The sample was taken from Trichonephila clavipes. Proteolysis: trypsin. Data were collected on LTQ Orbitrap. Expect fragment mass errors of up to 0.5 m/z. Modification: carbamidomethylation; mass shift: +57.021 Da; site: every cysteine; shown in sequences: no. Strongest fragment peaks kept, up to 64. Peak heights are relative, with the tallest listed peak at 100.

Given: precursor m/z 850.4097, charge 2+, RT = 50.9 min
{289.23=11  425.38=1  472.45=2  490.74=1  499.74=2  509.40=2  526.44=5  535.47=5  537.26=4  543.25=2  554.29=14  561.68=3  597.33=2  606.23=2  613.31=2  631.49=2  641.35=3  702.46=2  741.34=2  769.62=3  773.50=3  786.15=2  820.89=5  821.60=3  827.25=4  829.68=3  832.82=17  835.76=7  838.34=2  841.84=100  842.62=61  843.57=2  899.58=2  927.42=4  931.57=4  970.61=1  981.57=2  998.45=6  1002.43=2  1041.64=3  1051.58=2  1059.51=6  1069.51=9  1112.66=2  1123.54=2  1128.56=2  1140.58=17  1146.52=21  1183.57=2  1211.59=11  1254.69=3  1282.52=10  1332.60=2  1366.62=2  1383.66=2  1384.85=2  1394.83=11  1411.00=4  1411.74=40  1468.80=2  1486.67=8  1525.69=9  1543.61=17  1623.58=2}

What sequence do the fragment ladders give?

Neutral precursor mass: 1698.805 Da, from m/z 850.4097 at charge 2+.

y series from the C-terminal end, starting value H2O + H+ (19.018):
y ion 289.23: +270.21 = possibly N + R (order not shown)
y ion 773.50: +484.27 = a gap of unknown composition
y ion 931.57: +158.07 = possibly A + S, or G + T (order not shown)
y ion 1059.51: +127.94 = possibly K/Q, or A + G (order not shown)
y ion 1146.52: +87.01 = S
y ion 1486.67: +340.15 = a gap of unknown composition
y ion 1543.61: +56.94 = G
Gap between the last y ion and the whole peptide (MH+): 156.20 = R

b series, read from the N-terminus, starting from a proton (1.007):
b ion 554.29: +553.28 = a gap of unknown composition
b ion 641.35: +87.06 = S
b ion 927.42: +286.07 = a gap of unknown composition
b ion 998.45: +71.03 = A
b ion 1069.51: +71.06 = A
b ion 1140.58: +71.07 = A
b ion 1211.59: +71.01 = A
b ion 1282.52: +70.93 = A
b ion 1411.74: +129.22 = E
b ion 1525.69: +113.95 = possibly N, or G + G
End of the b ladder to MH+ - H2O: 156.11 = R

So far the sequence reads RG<gap 340.15>S<gap 127.94><gap 158.07>AAAAAE<gap 113.95>R, with masses in place of the unread parts.

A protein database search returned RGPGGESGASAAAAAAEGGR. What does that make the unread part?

- PGGE: calculated 340.138, observed 340.15
- GA: calculated 128.059, observed 127.94
- SA: calculated 158.069, observed 158.07
- GG: calculated 114.043, observed 113.95
Whole peptide: calculated 1698.803 Da, measured 1698.805.

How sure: confident, 99%
Explained peaks: y3 at 289.23 | b12++ at 499.74 | b6-NH3 at 537.26 | b6 at 554.29 | b7 at 641.35 | y9 at 773.50 | b10-H2O at 838.34 | b11 at 927.42 | y11 at 931.57 | b12 at 998.45 | y13 at 1059.51 | b13 at 1069.51 | b14-NH3 at 1123.54 | y14-H2O at 1128.56 | b14 at 1140.58 | y14 at 1146.52 | b15 at 1211.59 | a16 at 1254.69 | b16 at 1282.52 | b17 at 1411.74 | y18 at 1486.67 | b19 at 1525.69 | y19 at 1543.61